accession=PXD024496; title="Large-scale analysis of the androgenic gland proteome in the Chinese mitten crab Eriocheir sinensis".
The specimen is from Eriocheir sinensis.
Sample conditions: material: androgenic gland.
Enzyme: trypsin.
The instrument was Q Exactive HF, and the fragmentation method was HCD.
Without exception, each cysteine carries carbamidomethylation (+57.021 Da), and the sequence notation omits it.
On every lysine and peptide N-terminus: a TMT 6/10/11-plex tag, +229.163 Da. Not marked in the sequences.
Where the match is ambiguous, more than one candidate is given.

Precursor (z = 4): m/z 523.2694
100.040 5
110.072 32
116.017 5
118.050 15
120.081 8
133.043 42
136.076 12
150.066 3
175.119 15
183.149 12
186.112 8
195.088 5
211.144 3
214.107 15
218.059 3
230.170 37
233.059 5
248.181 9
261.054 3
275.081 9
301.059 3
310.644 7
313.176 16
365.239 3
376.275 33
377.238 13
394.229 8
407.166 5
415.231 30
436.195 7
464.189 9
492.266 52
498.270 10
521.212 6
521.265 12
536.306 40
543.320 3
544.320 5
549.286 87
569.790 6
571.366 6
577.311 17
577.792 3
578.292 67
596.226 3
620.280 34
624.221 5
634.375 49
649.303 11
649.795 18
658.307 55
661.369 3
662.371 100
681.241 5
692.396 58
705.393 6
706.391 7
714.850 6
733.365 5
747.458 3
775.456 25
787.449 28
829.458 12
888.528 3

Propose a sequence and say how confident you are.
FN[+0.9840]GLLCGGPDHGVCK (prob. 0.99)

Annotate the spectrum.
{"y1": 376.275, "y2": 536.306, "y4": 692.396, "y5": 829.458, "y5 2+": 415.231, "y7 2+": 521.265, "y9 2+": 578.292, "y10 2+": 658.307, "y11 2+": 714.850, "b1": 377.238, "b2": 492.266, "b3": 549.286, "b4": 662.371, "b5": 775.456, "y10-H2O 2+": 649.303, "y10-NH3 2+": 649.795, "a4": 634.375, "a5": 747.458, "int(HG)": 195.088, "int(CG)": 218.059, "int(CGG)": 275.081, "int(GPDH)": 407.166, "Imm-H": 110.072, "Imm-F": 120.081, "Imm-C(cam)": 133.043, "cleaved tag": 230.170}